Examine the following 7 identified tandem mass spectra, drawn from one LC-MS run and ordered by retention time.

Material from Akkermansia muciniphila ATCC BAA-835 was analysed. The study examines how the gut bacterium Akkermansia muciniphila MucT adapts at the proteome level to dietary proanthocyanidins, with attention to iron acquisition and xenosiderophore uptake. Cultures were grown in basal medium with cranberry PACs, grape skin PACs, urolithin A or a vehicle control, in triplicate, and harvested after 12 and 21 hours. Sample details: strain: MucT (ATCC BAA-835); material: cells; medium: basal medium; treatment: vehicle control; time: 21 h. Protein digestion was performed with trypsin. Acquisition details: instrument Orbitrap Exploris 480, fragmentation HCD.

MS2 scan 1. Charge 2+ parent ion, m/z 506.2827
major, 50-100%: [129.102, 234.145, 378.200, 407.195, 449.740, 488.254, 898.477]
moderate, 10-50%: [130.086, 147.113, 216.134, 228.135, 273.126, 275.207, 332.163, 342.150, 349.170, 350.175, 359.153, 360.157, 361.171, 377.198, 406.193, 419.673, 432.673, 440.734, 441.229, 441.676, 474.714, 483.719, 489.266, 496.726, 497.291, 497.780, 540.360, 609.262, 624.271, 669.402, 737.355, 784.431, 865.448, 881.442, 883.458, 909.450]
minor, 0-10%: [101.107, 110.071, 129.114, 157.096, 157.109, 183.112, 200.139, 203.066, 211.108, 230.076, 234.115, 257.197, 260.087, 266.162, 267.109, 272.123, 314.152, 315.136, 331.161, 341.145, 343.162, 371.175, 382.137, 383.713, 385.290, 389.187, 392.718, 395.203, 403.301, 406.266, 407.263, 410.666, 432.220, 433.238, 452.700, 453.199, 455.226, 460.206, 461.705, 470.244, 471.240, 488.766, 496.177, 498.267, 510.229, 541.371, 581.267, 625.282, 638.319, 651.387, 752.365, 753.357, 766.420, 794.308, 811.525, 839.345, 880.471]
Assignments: {"imm. K": 101.107, "imm. H": 110.071, "y1-H2O": 129.102, "y1-NH3": 130.086, "y1": 147.113, "a2": 200.139, "b2-NH3": 211.108, "b2": 228.135, "y2-H2O": 257.197, "y2": 275.207, "b3": 343.162, "internal DEH": 382.137, "y6-H2O++": 383.713, "y3-H2O": 385.290, "y6++": 392.718, "internal EHK": 395.203, "y3": 403.301, "y7-H2O++": 440.734, "y7-NH3++": 441.229, "y7++": 449.740, "internal NDEH": 496.177, "internal DEHK": 510.229, "y4": 540.360, "a5": 581.267, "b5": 609.262, "y5-H2O": 651.387, "y5": 669.402, "b6": 737.355, "y6-H2O": 766.420, "y6": 784.431, "b7": 865.448, "y7-NH3": 881.442, "y7": 898.477}
ID: INDEHKKK
Certainty: very high
Intensity explained: 36% | Bonds covered: 7 of 7 | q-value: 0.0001 | Taxon: Akkermansia muciniphila | Precursor neutral mass: 1010.551 Da

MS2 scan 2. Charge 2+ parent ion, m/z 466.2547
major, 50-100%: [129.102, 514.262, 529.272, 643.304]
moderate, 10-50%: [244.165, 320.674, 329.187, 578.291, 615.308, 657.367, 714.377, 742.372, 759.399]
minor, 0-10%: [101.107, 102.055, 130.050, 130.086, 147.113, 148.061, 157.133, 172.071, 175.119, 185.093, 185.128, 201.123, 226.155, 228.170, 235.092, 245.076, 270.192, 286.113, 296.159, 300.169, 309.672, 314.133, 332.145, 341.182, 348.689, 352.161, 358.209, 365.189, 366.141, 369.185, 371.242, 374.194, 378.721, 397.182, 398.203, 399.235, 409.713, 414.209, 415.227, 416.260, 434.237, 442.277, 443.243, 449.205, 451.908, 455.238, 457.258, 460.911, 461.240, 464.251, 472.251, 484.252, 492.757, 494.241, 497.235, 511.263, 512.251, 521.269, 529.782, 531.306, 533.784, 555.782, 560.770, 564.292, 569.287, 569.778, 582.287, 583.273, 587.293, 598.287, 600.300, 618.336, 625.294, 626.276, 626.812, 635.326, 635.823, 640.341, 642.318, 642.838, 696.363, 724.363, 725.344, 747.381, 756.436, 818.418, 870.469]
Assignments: {"imm. K": 101.107, "imm. E": 102.055, "a2": 157.133, "y1": 175.119, "b2": 185.128, "b3-H2O": 296.159, "y5++": 309.672, "y6-H2O++": 365.189, "y6++": 374.194, "y7++": 409.713, "y4": 531.306, "y5": 618.336, "y6": 747.381, "y7": 818.418}
ID: LAESPMKR
Certainty: high
Intensity explained: 7% | Bonds covered: 5 of 7 | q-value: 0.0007 | Taxon: Akkermansia muciniphila | Precursor neutral mass: 930.495 Da
Probable second peptide in the scan: RLEDEVKGGGNPK (3+, m/z 466.92): y1 147.113, y2 244.165, b2 270.192, y3 358.209, b3 399.235, y4 415.227, y5 472.251, b4 514.262, y6 529.272, b5 643.304, y7 657.367, b6 742.372, y8 756.436, b7 870.469

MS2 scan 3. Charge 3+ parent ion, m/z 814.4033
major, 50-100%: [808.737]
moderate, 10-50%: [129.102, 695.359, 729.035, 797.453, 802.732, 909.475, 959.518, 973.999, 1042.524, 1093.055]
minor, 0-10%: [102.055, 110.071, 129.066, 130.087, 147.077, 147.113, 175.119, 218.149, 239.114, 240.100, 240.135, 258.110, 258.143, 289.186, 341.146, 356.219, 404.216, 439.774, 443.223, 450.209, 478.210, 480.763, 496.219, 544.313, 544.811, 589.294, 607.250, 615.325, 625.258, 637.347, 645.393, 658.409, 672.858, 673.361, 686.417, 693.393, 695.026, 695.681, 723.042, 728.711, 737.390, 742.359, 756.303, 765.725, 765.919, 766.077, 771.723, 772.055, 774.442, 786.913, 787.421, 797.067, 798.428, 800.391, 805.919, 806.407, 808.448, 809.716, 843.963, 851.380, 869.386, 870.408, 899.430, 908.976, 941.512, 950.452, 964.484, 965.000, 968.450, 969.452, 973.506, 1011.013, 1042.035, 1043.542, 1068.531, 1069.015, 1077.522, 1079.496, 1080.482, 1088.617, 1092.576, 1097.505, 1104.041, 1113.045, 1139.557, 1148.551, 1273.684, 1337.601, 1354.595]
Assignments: {"a1": 102.055, "imm. H": 110.071, "internal AG": 129.066, "y1-H2O": 129.102, "y1-NH3": 130.087, "y1": 147.113, "y2": 218.149, "internal TH": 239.114, "b2-H2O": 240.100, "b2": 258.110, "y3": 289.186, "b3-H2O": 341.146, "y4": 404.216, "internal EKGQ": 443.223, "b4-H2O": 478.210, "b4": 496.219, "y10++": 544.313, "y10++ isotope": 544.811, "b5-H2O": 607.250, "b5": 625.258, "y12++": 637.347, "y6": 645.393, "y13++": 672.858, "y13++ isotope": 673.361, "y19+++": 695.026, "y20+++": 728.711, "y14++": 737.390, "b6": 756.303, "y7": 774.442, "y15++": 786.913, "y15++ isotope": 787.421, "precursor-NH3+++": 808.737, "b7-H2O": 851.380, "b7": 869.386, "y17++": 908.976, "y9-H2O": 941.512, "b8-H2O": 950.452, "y9": 959.518, "y18-H2O++": 964.484, "y18-NH3++": 965.000, "b8": 968.450, "b8 isotope": 969.452, "y18++": 973.506, "y19++": 1042.035, "b9-H2O": 1079.496, "b9-NH3": 1080.482, "b9": 1097.505, "b21-NH3++": 1139.557, "y12": 1273.684, "b12": 1354.595}
ID: EQTHEMLVEAGEKGQEKIDAAK
Certainty: very high
Intensity explained: 54% | Bonds covered: 17 of 21 | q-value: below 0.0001 | Taxon: Akkermansia muciniphila | Precursor neutral mass: 2440.188 Da

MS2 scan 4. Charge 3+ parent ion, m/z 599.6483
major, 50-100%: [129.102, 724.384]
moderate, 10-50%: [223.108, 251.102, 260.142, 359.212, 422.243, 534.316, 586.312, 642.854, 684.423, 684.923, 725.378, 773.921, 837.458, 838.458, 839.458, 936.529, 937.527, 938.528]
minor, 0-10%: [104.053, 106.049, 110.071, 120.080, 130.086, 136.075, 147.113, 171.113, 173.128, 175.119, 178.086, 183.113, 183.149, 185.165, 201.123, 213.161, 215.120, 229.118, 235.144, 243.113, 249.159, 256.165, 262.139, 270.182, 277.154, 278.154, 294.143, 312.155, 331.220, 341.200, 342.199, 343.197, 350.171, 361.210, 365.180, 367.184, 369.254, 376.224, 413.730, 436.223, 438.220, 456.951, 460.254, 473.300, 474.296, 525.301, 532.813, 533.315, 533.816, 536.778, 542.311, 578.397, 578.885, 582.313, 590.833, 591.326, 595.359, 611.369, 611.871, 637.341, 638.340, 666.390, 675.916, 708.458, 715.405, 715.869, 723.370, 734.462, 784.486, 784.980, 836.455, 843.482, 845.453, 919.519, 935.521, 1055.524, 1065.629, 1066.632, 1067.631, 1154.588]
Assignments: {"imm. Y": 136.075, "y1": 175.119, "a2": 223.108, "b2": 251.102, "internal GVV": 256.165, "y2": 331.220, "b3": 350.171, "internal VYI": 376.224, "y7-NH3++": 413.730, "y7++": 422.243, "y9++": 536.778, "y10++": 586.312, "y11++": 642.854, "y12-NH3++": 715.869, "y12++": 724.384, "y13++": 773.921, "y7": 843.482, "y9-NH3": 1055.524, "y10-NH3": 1154.588}
ID: SYVYIVNDQGVVERR
Certainty: very high
Intensity explained: 32% | Bonds covered: 8 of 14 | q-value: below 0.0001 | Taxon: Akkermansia muciniphila | Precursor neutral mass: 1795.923 Da

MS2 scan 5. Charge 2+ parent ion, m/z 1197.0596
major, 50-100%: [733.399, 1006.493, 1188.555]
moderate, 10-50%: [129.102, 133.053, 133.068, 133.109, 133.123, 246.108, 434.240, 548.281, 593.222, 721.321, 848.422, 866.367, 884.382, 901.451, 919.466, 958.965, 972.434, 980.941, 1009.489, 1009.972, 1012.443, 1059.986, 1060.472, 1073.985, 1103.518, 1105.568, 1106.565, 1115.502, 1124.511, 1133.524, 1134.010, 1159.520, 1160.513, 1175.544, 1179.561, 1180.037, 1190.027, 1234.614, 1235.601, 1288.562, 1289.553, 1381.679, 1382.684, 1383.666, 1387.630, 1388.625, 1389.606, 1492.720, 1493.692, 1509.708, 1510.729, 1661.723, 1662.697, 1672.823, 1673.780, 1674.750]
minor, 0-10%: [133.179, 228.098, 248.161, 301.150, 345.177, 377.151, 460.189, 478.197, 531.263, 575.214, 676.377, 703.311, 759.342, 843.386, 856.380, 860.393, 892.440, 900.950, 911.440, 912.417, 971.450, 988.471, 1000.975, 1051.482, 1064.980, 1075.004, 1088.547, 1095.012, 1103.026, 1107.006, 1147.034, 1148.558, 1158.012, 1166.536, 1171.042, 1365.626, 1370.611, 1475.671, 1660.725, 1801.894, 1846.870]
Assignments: {"y1-H2O": 129.102, "b3-H2O": 228.098, "b3": 246.108, "y2": 248.161, "internal DGK": 301.150, "internal TDK": 345.177, "b4": 377.151, "y3": 434.240, "b5-H2O": 460.189, "b5": 478.197, "y4-NH3": 531.263, "y4": 548.281, "b6-H2O": 575.214, "b6": 593.222, "y5": 676.377, "b7-H2O": 703.311, "b7": 721.321, "y6": 733.399, "y7": 848.422, "b8-H2O": 866.367, "b8": 884.382, "y15-NH3++": 892.440, "y15++": 900.950, "y8-H2O": 901.451, "y8": 919.466, "b18-H2O++": 971.450, "y9-H2O": 988.471, "y9": 1006.493, "b9": 1012.443, "b19-NH3++": 1064.980, "y10-NH3": 1088.547, "y19++": 1103.026, "y10": 1105.568, "y10 isotope": 1106.565, "b20-NH3++": 1115.502, "b10": 1159.520, "b10 isotope": 1160.513, "precursor-NH3++": 1188.555, "y11": 1234.614, "b11": 1288.562, "b12-NH3": 1370.611, "y12": 1381.679, "b12": 1387.630, "b12 isotope": 1388.625, "y13-NH3": 1492.720, "y13": 1509.708, "b15": 1660.725, "y14": 1672.823}
ID: TSGMTDKYQFEVSADGKNWTK
Certainty: very high
Intensity explained: 56% | Bonds covered: 18 of 20 | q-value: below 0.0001 | Taxon: Akkermansia muciniphila | Precursor neutral mass: 2392.105 Da

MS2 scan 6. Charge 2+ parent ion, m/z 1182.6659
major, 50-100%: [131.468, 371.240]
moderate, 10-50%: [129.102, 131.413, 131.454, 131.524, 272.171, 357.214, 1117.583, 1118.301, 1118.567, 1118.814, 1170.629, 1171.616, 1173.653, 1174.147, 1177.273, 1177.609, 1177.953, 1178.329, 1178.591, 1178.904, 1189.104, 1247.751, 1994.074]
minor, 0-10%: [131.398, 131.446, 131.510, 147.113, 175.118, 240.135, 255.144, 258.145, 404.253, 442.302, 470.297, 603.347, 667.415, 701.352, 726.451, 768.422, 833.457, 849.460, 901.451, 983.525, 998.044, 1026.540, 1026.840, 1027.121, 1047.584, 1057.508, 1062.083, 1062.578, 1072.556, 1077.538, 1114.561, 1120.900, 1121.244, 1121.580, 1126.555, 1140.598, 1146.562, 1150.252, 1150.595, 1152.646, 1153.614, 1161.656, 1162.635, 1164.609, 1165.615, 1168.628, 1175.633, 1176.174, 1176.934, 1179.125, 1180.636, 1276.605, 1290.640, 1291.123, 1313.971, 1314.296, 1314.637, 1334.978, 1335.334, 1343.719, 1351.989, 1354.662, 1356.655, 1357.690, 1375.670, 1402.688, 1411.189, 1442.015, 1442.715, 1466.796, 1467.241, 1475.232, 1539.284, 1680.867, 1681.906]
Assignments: {"y1": 175.118, "internal SAV-H2O": 240.135, "y2-NH3": 255.144, "internal SAV": 258.145, "y2": 272.171, "y3": 371.240, "b7": 667.415, "y15++": 849.460, "y19++": 1026.540, "y20++": 1062.083, "y20++ isotope": 1062.578, "y10": 1117.583, "precursor-H2O++": 1173.653, "precursor-NH3++": 1174.147, "b12": 1247.751, "y12-NH3": 1314.637, "y15-NH3": 1680.867, "b19": 1994.074}
ID: IKAPSAVPLRVDFAGGWLDVPR
Certainty: high
Intensity explained: 30% | Bonds covered: 7 of 21 | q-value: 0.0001 | Taxon: Akkermansia muciniphila | Precursor neutral mass: 2363.317 Da
Probable second peptide in the scan: VSLGIKQLESDPWESINDRFKVGDMVTGQVAK (3+, m/z 1182.95): y1 147.113, b4 357.214, b5 470.297, y6 603.347, b7 726.451, y8 833.457

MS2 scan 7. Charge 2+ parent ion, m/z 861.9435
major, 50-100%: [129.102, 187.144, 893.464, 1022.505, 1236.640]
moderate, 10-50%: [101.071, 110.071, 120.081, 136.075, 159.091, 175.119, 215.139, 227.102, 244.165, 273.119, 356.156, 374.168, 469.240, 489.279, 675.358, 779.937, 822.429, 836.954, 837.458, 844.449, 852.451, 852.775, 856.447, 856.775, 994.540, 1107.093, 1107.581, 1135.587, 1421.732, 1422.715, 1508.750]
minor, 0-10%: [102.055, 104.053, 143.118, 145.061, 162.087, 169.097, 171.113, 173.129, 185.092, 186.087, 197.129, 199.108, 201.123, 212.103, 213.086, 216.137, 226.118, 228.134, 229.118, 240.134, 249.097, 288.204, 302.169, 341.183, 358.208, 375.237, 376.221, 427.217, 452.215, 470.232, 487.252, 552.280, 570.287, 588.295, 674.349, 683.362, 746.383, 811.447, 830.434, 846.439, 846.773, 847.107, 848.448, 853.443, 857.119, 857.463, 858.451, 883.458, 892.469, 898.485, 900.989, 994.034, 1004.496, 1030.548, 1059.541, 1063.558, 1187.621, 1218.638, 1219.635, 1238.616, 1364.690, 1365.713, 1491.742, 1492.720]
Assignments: {"imm. Q": 101.071, "imm. E": 102.055, "imm. F": 120.081, "internal SG": 145.061, "imm. W": 159.091, "internal LS-CO": 173.129, "y1": 175.119, "internal GQ": 186.087, "a2": 187.144, "b2-H2O": 197.129, "internal LS": 201.123, "b2": 215.139, "internal SGQ": 273.119, "y2": 288.204, "b3": 302.169, "b4-H2O": 341.183, "y3-NH3": 358.208, "internal SGQT": 374.168, "y3": 375.237, "b5-H2O": 469.240, "b5": 487.252, "y4": 489.279, "b6-H2O": 570.287, "b6": 588.295, "y5": 675.358, "y6": 822.429, "b8": 830.434, "precursor-NH3++": 853.443, "b9-H2O": 883.458, "y7": 893.464, "y8-H2O": 1004.496, "y8": 1022.505, "y9": 1135.587, "y10-H2O": 1218.638, "y10-H2O isotope": 1219.635, "y10": 1236.640, "y11": 1364.690, "y12": 1421.732, "y13-NH3": 1491.742, "y13": 1508.750}
ID: TLSGQTIEAFWNSIR
Certainty: very high
Intensity explained: 58% | Bonds covered: 13 of 14 | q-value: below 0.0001 | Taxon: Akkermansia muciniphila | Precursor neutral mass: 1721.872 Da